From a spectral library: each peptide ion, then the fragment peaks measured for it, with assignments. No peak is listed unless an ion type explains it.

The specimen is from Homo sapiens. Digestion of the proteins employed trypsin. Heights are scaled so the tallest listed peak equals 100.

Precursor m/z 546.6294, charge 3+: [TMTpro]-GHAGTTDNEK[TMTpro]
110.072 30 imm. H
217.081 2 int(TD)
281.677 1 y2-H2O^2
285.670 15 b3^2
305.214 8 whole tag
334.239 1 a1
362.236 29 b1
451.320 28 y1
463.737 4 b7-H2O^2
471.300 51 a2
499.295 100 b2
542.337 3 a3
562.352 4 y2-H2O
570.331 10 b3
580.363 10 y2
627.354 32 b4
694.406 9 y3
710.391 18 b5-H2O
728.403 5 b5
792.407 2 y4-NH3
809.434 6 y4
910.482 3 y5
944.480 5 b7
1058.520 1 b8
Confidence in the match: 0.99

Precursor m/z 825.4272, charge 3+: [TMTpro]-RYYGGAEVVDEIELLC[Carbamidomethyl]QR
101.071 2 imm. Q
102.055 12 imm. E
112.087 6 imm. R-NH3
136.076 7 imm. Y
157.108 2 y1-H2O
158.092 6 y1-NH3
171.149 3 int(VV-CO)
175.119 28 y1
199.144 2 int(VV)
201.087 3 int(AE)
201.123 3 int(EV-CO)
215.103 7 int(VD)
215.139 8 int(EI-CO)
217.082 2 int(DE-CO)
225.123 2 int(EI-H2O)
229.118 2 int(EV)
243.134 10 int(EI)
245.077 12 int(DE)
274.122 4 int(LC[Carbamidomethyl])
286.151 11 y2-NH3
289.096 9 int(C[Carbamidomethyl]Q)
303.177 9 y2
314.171 2 int(VVD)
344.145 5 int(VDE)
356.218 4 int(IEL)
358.161 5 int(DEI)
372.176 2 int(EIE)
446.181 16 y3-NH3
461.315 2 b1
463.208 17 y3
487.203 6 int(DEIE)
559.265 5 y4-NH3
576.292 20 y4
596.383 2 a2
607.352 4 b2-NH3
672.344 2 y5-NH3
689.376 32 y5
699.360 2 b10-NH3^2
759.447 2 a3
770.416 3 b3-NH3
800.410 4 y6-H2O
818.418 31 y6
827.438 4 b4-NH3
844.465 2 b4
884.458 8 b5-NH3
893.452 6 b13^2
901.489 4 b5
931.502 18 y7
944.527 11 a6
955.495 8 b6-NH3
972.522 9 b6
1042.534 5 y8-H2O
1060.546 23 y8
1073.570 39 a7
1084.540 9 b7-NH3
1101.564 100 b7
1157.570 7 y9-H2O
1172.638 11 a8
1175.571 26 y9
1183.613 2 b8-NH3
1200.633 32 b8
1271.707 4 a9
1274.641 12 y10
1299.701 11 b9
1373.708 4 y11
1414.728 42 b10
1515.774 4 a11
1543.770 24 b11
1656.854 4 b12
Confidence in the match: 0.99

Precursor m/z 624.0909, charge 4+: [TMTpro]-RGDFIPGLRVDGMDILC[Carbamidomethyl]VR
104.053 6 imm. M
112.087 13 imm. R-NH3
120.081 27 imm. F
155.081 8 int(PG)
157.108 3 y1-H2O
158.092 10 y1-NH3
175.119 44 y1
232.111 12 int(C[Carbamidomethyl]V-CO)
257.161 7 y2-NH3
260.106 6 int(C[Carbamidomethyl]V)
274.122 3 int(LC[Carbamidomethyl])
274.187 8 y2
304.096 3 int(DGM)
320.124 2 int(GDF)
387.206 2 int(ILC[Carbamidomethyl])
417.192 10 y3-NH3
424.266 3 int(PGLR)
434.218 12 y3
473.231 2 y8-H2O^2
530.270 2 y4-NH3
547.302 14 y4
616.337 20 b3-NH3
633.364 100 b3
660.386 38 y5
752.437 3 a4
763.405 10 b4-NH3
780.432 14 b4
865.521 3 a5
893.518 17 b5
906.456 3 y7
930.995 9 y16^2
963.474 29 y8
974.027 3 b15^2
990.569 2 b6
1017.021 2 y18^2
1078.500 9 y9
1132.678 3 a8
1160.675 6 b8
1177.570 6 y10
1247.172 7 prec^2
1299.754 9 b9-NH3
1316.642 2 y11-NH3
1316.775 6 b9
1530.872 18 b11
1583.807 6 y14-NH3
1587.893 2 b12
1600.829 27 y14
1713.913 3 y15
1718.936 2 b13
1816.933 3 b14-NH3
1833.960 39 b14
1947.047 4 b15
1948.049 5 b15 M+1
Confidence in the match: 0.99

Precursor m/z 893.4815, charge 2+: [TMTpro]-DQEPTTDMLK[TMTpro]
104.053 2 imm. M
171.113 3 int(PT-CO)
181.097 3 int(PT-H2O)
199.108 6 int(PT)
217.082 2 int(TD)
258.108 2 int(QE)
305.214 32 whole tag
318.129 2 int(TTD)
348.122 2 int(TDM)
415.182 19 int(PTTD)
420.241 100 b1
451.320 97 y1
520.305 12 a2
546.222 10 int(PTTDM)
548.300 47 b2
564.404 32 y2
649.348 40 a3
659.302 6 int(PTTDML)
677.343 100 b3
695.444 52 y3
774.396 5 b4
810.471 18 y4
847.448 3 a5
857.432 3 b5-H2O
875.443 8 b5
911.520 15 y5
958.481 4 b6-H2O
976.487 6 b6
1012.564 5 y6
1073.506 4 b7-H2O
1091.516 45 b7
1091.614 3 y7-H2O
1109.619 53 y7
1194.570 5 a8
1204.542 3 b8-H2O
1220.655 4 y8-H2O
1222.558 16 b8
1238.664 5 y8
1307.642 3 a9
1335.640 11 b9
1348.710 2 y9-H2O
1349.691 5 y9-NH3
1366.721 6 y9
Confidence in the match: 0.99

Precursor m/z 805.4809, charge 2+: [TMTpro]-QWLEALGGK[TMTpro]
159.092 3 imm. W
243.134 2 int(LE)
272.176 4 int(WL-CO)
300.171 4 int(WL)
305.215 28 whole tag
314.171 4 int(LEA)
405.278 25 a1
429.214 3 int(WLE)
433.273 100 b1
451.320 17 y1
500.249 3 int(WLEA)
508.341 21 y2
565.363 59 y3
591.357 22 a2
619.353 48 b2
678.447 28 y4
704.441 12 a3
732.436 38 b3
749.484 30 y5
796.973 1 prec-NH3^2
833.485 8 a4
844.453 3 b4-NH3
861.478 53 b4
878.526 20 y6
904.520 5 a5
915.494 2 b5-NH3
932.516 49 b5
991.611 13 y7
1017.602 4 a6
1045.600 20 b6
1102.622 7 b7
1177.690 11 y8
Confidence in the match: 0.99